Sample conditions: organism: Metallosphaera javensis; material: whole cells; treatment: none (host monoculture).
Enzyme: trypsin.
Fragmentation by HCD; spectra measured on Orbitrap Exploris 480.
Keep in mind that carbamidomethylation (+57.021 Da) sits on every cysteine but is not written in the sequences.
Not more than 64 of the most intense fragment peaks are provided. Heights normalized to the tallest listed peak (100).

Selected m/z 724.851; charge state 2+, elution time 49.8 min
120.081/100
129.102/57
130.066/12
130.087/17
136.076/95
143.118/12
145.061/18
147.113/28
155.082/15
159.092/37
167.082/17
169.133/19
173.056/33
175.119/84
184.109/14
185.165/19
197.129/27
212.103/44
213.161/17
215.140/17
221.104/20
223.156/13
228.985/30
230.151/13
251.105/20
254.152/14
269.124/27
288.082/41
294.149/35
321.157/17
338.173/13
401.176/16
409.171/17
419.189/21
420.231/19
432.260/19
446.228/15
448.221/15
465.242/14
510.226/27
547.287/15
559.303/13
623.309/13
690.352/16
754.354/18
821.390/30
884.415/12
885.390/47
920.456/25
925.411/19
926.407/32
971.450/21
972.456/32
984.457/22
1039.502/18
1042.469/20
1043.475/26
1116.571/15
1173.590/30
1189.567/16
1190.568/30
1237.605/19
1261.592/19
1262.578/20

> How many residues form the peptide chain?
It has 13 residues.

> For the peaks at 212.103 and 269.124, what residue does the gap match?
The spacing of 57.021 matches glycine (G), whose residue mass is 57.021.

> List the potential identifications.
{"PNGPVVMMITDM[Oxidation]K": 0.99}

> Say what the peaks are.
{"129.102": "y1-H2O", "130.087": "y1-NH3", "147.113": "y1", "184.109": "a2", "212.103": "b2", "230.151": "y2-CH4SO", "254.152": "GPV internal", "269.124": "b3", "294.149": "y2", "409.171": "y3", "446.228": "y4-CH4SO", "448.221": "b5-NH3", "465.242": "b5", "510.226": "y4", "547.287": "b6-NH3", "623.309": "y5", "690.352": "y6-CH4SO", "754.354": "y6", "821.390": "y7-CH4SO", "885.390": "y7", "920.456": "y8-CH4SO", "984.457": "y8", "1237.605": "y11"}

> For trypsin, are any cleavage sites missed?
Zero.

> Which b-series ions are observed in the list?
b2, b3 and b5.

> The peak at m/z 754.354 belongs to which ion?
You are looking at y6 at m/z 754.354, which corresponds to the last 6 residues (MITDMK), charge 1+.

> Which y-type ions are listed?
y1, y2, y3, y4, y5, y6, y7, y8 and y11.